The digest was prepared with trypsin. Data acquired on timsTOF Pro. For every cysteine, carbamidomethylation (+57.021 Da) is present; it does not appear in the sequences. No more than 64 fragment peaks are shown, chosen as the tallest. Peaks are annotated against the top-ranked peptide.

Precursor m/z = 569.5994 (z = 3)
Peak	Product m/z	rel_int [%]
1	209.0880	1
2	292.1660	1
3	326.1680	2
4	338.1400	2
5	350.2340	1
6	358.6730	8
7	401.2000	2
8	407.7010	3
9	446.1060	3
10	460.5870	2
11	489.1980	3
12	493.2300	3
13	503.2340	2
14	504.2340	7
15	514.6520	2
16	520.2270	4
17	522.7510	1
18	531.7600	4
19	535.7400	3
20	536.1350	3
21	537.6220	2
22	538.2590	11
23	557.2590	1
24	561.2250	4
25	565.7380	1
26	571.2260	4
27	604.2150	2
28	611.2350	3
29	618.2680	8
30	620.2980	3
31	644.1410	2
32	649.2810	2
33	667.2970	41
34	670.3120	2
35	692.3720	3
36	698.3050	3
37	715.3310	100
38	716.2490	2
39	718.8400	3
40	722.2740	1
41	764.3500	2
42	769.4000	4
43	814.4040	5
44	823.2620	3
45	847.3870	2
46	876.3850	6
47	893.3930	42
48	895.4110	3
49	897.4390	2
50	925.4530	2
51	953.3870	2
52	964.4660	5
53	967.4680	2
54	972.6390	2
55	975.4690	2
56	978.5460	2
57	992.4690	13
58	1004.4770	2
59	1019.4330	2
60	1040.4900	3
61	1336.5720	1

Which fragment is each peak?
y4 504.2340; y5 618.2680; y6 715.3310; y7 814.4040; y7^2+ 407.7010; y9 1040.4900; b3 338.1400; b5 538.2590; b6 667.2970; b7 764.3500; b8 893.3930; b9 992.4690; y6-17 698.3050; b6-18 649.2810; a9 964.4660; int. PEV 326.1680; int. ASIE 401.2000

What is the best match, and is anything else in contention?
1. EHASIEPEVPNEEAR (very strong, 99%)

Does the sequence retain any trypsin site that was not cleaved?
None present.

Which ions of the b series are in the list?
b3, b5, b6, b7, b8 and b9.

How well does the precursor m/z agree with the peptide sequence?
Theoretical m/z 569.6042; mass error -8.4 ppm.

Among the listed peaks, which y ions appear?
y4, y5, y6, y7 and y9.